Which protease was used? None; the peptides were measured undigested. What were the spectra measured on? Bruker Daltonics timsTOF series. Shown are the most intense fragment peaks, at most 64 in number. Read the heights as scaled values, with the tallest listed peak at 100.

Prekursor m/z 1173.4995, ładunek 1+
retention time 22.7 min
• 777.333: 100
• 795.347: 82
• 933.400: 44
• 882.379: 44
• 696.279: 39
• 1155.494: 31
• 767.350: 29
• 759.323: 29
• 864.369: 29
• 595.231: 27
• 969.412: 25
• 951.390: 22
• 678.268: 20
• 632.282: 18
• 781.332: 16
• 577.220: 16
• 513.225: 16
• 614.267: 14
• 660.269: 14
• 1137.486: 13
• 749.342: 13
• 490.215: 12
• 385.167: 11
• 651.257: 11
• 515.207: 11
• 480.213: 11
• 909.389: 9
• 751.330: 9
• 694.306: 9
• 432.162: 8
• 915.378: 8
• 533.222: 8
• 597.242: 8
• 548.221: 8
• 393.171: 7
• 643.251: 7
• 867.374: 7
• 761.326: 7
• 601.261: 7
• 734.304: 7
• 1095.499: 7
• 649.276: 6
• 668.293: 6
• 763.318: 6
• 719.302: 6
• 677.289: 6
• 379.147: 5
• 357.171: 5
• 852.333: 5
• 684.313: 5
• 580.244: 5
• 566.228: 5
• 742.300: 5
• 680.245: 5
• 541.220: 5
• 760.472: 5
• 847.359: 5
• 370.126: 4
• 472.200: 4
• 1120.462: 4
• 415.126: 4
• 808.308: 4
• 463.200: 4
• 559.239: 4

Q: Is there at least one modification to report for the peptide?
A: Nope.

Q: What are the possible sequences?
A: YTQSDTVSSW
Probability: 99%

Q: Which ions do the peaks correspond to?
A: 694.306 (y6), 781.332 (y7), 909.389 (y8), 393.171 (b3), 595.231 (b5), 696.279 (b6), 795.347 (b7), 882.379 (b8), 969.412 (b9), 763.318 (y7-H2O), 577.220 (b5-H2O), 678.268 (b6-H2O), 777.333 (b7-H2O), 864.369 (b8-H2O), 951.390 (b9-H2O), 668.293 (a6), 767.350 (a7), 1155.494 (precursor-H2O)

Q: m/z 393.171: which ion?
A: Assignment for m/z 393.171: b3, i.e. the first 3 residues (YTQ), charge 1+.